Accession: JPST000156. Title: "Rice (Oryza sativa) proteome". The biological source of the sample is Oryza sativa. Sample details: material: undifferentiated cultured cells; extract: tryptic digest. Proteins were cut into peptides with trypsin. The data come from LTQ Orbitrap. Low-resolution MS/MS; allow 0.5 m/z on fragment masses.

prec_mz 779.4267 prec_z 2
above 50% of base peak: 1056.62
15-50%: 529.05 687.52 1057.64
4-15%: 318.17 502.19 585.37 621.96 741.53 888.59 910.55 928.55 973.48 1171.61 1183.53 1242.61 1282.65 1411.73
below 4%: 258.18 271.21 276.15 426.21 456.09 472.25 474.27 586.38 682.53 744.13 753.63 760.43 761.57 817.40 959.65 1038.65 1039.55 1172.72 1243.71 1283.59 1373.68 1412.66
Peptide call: ALMADPAFRPLVEK
Confidence: almost certain, 99%
Modified residues: none | Precursor error: +0.2 ppm | Bonds covered: 12 of 13 | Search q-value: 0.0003
Interpreted peaks:
258.18	y2-H2O
276.15	y2
474.27	a5
502.19	b5
529.05	y9^2+
585.37	y5
621.96	y11^2+
687.52	y12^2+
741.53	y6
744.13	y13^2+
817.40	b8
888.59	y7
959.65	y8
973.48	b9
1038.65	y9-H2O
1056.62	y9
1057.64	y9 iso1
1171.61	y10
1172.72	y10 iso1
1183.53	b11
1242.61	y11
1243.71	y11 iso1
1282.65	b12
1283.59	b12 iso1
1373.68	y12
1411.73	b13
1412.66	b13 iso1